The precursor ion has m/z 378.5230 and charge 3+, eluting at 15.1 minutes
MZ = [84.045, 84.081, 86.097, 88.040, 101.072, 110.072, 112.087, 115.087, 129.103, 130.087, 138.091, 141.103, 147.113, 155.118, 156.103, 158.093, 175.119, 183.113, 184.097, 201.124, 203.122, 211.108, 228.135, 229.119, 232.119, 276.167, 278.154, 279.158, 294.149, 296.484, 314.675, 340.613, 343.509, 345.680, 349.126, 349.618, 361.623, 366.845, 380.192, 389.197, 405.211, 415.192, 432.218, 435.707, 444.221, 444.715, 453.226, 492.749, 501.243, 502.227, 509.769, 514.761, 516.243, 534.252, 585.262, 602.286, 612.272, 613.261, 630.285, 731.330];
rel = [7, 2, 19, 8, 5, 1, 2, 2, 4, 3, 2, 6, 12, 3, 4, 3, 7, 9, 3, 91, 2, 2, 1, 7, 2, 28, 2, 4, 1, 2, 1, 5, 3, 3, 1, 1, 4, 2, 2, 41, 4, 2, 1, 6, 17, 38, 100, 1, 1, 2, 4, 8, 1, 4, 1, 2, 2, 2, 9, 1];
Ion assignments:
y1+: 175.12
y2+: 276.17
y3+: 405.21
y4+: 534.25
y5++: 345.68
y6++: 389.20
y7++: 453.23
y8++: 509.77
b2+: 229.12
y1-NH3+: 158.09
y4-H2O+: 516.24
y6-H2O++: 380.19
y7-H2O++: 444.22
y7-NH3++: 444.72
b2-H2O+: 211.11
a1+: 88.04
a2+: 201.12
int REE: 415.19
int QSRE: 501.24
int SREE: 502.23
Imm-E-H2O: 84.05
Imm-L/I: 86.10
Imm-Q: 101.07
Imm-R-NH3: 112.09
Putative peptide: DLQSREETR
Match confidence: high
Modifications: none
Elemental formula: C44H76N16O19
Bond coverage: 8 of 8
Protein: Protein NipSnap homolog 1 (Nipsnap1, O55125)
Protein positions: 239-247
Stretches of unproven order: none

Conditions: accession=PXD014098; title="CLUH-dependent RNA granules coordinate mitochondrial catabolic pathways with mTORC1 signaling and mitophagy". Sample: Mus musculus. The study asks how the mRNA-binding protein CLUH organises mitochondrial metabolism in liver cells in response to nutrients. Label-free proteomics compared primary hepatocytes from liver-specific Cluh knockout mice and wild-type littermates, under basal glucose-rich medium and after 2 h of HBSS starvation. The proteins had been digested by trypsin. Which instrument and fragmentation? Q Exactive and HCD.